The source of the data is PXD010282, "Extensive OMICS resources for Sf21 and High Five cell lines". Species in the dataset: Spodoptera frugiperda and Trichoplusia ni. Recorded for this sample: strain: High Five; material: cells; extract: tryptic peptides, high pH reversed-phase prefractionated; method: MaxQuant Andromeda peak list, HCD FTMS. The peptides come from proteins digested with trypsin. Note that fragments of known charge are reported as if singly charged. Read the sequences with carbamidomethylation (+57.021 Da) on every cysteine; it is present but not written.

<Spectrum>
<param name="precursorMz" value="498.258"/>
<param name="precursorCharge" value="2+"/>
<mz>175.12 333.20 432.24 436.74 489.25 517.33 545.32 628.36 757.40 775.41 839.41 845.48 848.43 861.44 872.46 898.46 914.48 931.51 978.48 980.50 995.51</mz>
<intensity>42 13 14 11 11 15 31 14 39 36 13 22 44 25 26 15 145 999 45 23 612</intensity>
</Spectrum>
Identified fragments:
175.12: y1 +R
839.41: y7
432.24: b4
545.32: b5 +L
775.41: y7-CH4SO
628.36: b6-CH4SO
757.40: b7-CH4SO
333.20: a3
517.33: a5
489.25: prec-H2O^2
995.51: prec
What it could be:
- RGFALM(+15.99)ER (strong, 90%)
Modified residues: oxidation on M6; Molecular formula: C42H70N14O12S; Monoisotopic mass: 994.5018 Da; Backbone bonds with an ion: 4 of 7; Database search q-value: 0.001; Precursor neutral mass: 994.501 Da; Order not shown by the fragments: G2-A4, M6-E7